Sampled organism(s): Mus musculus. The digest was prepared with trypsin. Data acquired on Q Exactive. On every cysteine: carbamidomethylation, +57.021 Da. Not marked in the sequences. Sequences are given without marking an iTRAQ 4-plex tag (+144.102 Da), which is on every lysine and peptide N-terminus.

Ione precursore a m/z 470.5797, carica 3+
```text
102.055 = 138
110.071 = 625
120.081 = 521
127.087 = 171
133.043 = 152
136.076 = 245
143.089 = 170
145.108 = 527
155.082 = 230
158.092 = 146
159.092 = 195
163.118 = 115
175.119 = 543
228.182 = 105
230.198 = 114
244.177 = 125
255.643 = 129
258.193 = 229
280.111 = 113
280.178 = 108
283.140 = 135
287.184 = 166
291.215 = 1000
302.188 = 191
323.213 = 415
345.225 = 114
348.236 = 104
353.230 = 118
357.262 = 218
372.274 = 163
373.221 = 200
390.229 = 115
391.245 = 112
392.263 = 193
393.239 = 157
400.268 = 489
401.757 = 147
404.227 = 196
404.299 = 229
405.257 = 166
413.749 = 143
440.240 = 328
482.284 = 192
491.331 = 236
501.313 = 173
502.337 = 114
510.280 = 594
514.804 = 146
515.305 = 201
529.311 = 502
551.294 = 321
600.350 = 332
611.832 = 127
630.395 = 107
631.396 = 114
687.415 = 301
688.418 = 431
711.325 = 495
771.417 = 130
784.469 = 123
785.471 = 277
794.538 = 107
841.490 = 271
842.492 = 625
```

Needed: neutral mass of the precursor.
Taking the proton mass 1.00728 off the m/z and then multiplying by 3 gives 1408.717 Da.

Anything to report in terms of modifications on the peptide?
No, none.

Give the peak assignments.
175.119 (y1+ +R), 404.227 (y3+ +QT), 551.294 (y4+ +F), 711.325 (y5+ +C), 287.184 (b2+ +AA), 400.268 (b3+ +L), 529.311 (b4+ +E), 600.350 (b5+ +A), 158.092 (y1-NH3+), 372.274 (a3+), 501.313 (a4+), 102.055 (imm E), 120.081 (imm F), 133.043 (imm C(cam)), 145.108 (cleaved tag)

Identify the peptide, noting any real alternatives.
AALEAVCFQTR, probability 0.99

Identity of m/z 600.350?
Assignment for m/z 600.350: b5+, i.e. the first 5 residues (AALEA), charge 1+.

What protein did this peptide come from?
Glycerol kinase 2 (Gk2, Q9WU65), residues 395 to 405 (shared; other genes: 2).

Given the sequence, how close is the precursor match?
m/z (calc) = 470.5824; error = -5.8 ppm.